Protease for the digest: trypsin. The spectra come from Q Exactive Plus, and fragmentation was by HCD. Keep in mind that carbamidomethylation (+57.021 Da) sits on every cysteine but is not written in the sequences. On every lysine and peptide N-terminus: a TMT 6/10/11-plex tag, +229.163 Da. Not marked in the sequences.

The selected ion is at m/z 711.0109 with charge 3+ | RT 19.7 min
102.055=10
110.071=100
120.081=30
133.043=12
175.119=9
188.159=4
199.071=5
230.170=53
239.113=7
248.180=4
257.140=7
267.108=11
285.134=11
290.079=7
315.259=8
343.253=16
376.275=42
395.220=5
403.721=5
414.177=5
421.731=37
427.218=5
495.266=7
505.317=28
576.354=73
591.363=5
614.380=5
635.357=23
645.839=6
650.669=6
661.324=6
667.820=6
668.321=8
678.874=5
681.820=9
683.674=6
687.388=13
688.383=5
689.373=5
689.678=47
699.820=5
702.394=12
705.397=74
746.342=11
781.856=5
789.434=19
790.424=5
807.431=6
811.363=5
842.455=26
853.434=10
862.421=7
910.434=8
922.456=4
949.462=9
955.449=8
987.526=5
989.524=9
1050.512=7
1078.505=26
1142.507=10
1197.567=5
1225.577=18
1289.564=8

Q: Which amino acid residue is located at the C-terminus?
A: Lysine (K)

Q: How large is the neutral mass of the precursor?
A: That works out to 2130.011 Da: (m/z − 1.00728) × 3.

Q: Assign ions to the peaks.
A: y_1 376.275, y_2 505.317, y_3 576.354, y_4 705.397, y_5 842.455, y_5++ 421.731, y_6 989.524, y_6++ 495.266, b_1 343.253, b_3 635.357, b_5 853.434, b_7 1142.507, b_8 1289.564, y_4-H2O 687.388, b_4-H2O 688.383, b_5-CH4SO 789.434, b_6-CH4SO 949.462, b_7-CH4SO 1078.505, b_8-CH4SO 1225.577, a_1 315.259, prec-CH4SO+++ 689.678, internal-HE-CO 239.113, internal-FH-CO 257.140, internal-HE 267.108, internal-FH 285.134, internal-CE 290.079, internal-EFH 414.177, E immonium 102.055, H immonium 110.071, F immonium 120.081, C(cam) immonium 133.043, whole tag 230.170

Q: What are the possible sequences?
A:
* LYEAM[Oxidation]CEFHEAEK (confidence 0.99)